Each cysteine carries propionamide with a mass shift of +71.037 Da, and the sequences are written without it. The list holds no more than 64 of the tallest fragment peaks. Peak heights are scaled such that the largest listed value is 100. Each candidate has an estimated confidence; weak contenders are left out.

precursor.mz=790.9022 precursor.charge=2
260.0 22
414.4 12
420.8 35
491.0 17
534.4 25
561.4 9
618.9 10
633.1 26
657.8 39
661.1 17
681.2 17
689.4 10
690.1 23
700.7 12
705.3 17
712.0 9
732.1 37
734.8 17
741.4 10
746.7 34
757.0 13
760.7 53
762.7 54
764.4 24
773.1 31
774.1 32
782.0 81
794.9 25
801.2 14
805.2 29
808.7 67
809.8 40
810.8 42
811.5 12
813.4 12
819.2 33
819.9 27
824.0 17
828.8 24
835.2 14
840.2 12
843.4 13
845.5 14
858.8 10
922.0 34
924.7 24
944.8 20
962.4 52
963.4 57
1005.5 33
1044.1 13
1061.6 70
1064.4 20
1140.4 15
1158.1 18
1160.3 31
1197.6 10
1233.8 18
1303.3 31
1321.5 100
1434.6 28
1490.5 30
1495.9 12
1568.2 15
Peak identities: b12 1321.5, prec-H2O^2+ 782.0, y9 1061.6, b9 963.4, y8 962.4, b4 420.8, y10 1160.3, b13 1434.6, y12^2+ 690.1, y2 260.0
Best candidate: SDFAVVGTWKDDIK - very high
Modified residues: none; Chemical formula: C72H109N17O23; Calculated mass: 1579.7882 Da; Mass error: +1.0 ppm; Share of listed intensity explained: 29%; Backbone bonds with an ion: 7 of 13; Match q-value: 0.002; Precursor neutral mass: 1579.790 Da; Residues whose order the peaks leave open: S1-D2, F3-A4, G7-W9, K10-D12

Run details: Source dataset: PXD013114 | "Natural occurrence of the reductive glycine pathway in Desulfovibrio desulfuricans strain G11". Source species: Desulfovibrio falkowii. The sample: strain: G11 (DSM 7057); material: cells; medium: heterotrophic (acetate/H2/CO2/sulphate); time: late exponential phase. Peptides were generated by digestion with trypsin. Measured on LTQ Orbitrap (CID). MS2 resolution: low (0.5 m/z tolerance).